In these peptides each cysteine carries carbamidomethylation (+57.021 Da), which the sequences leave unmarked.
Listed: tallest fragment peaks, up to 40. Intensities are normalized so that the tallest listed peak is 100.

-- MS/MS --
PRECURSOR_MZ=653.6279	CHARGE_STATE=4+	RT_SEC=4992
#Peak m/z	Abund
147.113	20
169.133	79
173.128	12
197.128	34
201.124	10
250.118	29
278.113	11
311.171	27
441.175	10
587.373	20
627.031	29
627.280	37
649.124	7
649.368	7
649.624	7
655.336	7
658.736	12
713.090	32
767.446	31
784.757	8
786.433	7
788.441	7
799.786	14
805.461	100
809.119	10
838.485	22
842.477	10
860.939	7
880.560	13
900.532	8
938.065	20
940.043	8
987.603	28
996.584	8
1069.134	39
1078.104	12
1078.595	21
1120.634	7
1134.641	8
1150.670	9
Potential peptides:
1) PVNYYVDTAVRHVLLRQGVLGIK isolated at M+1 [0.90]
Mods: none; Molecular formula: C120H196N34O31; Calculated monoisotopic mass: 2609.4806 Da; Intensity explained: 69%; Bond coverage: 8 of 22; Taxon: Homo sapiens; Neutral mass: 2610.482 Da (M+1 peak)
Marked peaks:
147.113 y1
169.133 a2
197.128 b2
250.118 internal-NY-CO
278.113 internal-NY
311.171 b3
441.175 internal-NYY
587.373 y16 3+
649.124 p-NH3 4+
658.736 y18 3+
713.090 y19 3+
767.446 y20 3+
805.461 y21 3+
838.485 y22 3+
880.560 y16 2+
938.065 y17 2+
987.603 y18 2+
1069.134 y19 2+
1150.670 y20 2+

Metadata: Organism(s): Homo sapiens. Recorded for this sample: strain: NB4; material: cells; medium: RPMI-1640; method: label-free nanoLC-MS/MS, Q Exactive, Top10 HCD. Spectra were acquired by HCD fragmentation.